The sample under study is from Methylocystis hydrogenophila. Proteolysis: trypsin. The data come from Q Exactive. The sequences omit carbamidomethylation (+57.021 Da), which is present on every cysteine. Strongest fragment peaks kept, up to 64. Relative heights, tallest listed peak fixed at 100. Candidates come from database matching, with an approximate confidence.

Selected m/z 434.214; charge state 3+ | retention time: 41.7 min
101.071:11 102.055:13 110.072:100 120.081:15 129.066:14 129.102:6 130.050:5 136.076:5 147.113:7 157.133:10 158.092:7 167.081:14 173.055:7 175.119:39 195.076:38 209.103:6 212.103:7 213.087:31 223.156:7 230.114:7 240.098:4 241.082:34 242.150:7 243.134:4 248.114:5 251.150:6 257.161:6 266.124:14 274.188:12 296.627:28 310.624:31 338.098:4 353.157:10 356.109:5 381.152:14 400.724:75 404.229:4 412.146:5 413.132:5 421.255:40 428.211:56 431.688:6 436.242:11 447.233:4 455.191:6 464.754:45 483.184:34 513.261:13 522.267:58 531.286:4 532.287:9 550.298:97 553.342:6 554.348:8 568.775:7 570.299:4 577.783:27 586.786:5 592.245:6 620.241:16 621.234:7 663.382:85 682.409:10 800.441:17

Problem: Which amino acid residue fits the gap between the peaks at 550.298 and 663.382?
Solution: Here the gap is 113.084, a match for leucine or isoleucine (L/I) with its residue mass of 113.084.

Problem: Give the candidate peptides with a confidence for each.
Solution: QEDGAHIEFVR, probability 0.99

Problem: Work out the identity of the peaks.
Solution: 101.07 (a1); 102.06 (imm E); 110.07 (imm H); 120.08 (imm F); 129.07 (internal GA); 158.09 (y1-NH3); 173.06 (internal DG); 175.12 (y1); 209.10 (internal AH); 223.16 (internal HI-CO); 230.11 (a2); 240.10 (b2-H2O); 241.08 (b2-NH3); 243.13 (internal IE); 251.15 (internal HI); 257.16 (y2-NH3); 266.12 (internal GAH); 274.19 (y2); 310.62 (b6-H2O++); 356.11 (b3-NH3); 381.15 (internal DGAH); 400.72 (y6++); 404.23 (y3-NH3); 412.15 (b4-H2O); 413.13 (b4-NH3); 421.26 (y3); 428.21 (parent-H2O+++); 431.69 (b8-H2O++); 436.24 (y7++); 464.75 (y8++); 483.18 (b5-H2O); 513.26 (y9-H2O++); 522.27 (y9++); 532.29 (y4-H2O); 550.30 (y4); 577.78 (y10-H2O++); 586.79 (y10++); 620.24 (b6-H2O); 663.38 (y5); 800.44 (y6)

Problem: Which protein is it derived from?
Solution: Phospho-2-dehydro-3-deoxyheptonate aldolase (F7D13_11650, A0ABX6EIY4, Methylocystis rosea), residues 271 to 281 (other genes whose proteins hold it: 1).

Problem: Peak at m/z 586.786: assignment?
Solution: m/z 586.786 represents y10++, namely the last 10 residues (EDGAHIEFVR), charge 2+.

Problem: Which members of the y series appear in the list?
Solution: y1, y2, y3, y4, y5, y6, y7, y8, y9 and y10.

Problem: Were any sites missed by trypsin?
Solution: Missed sites: 0.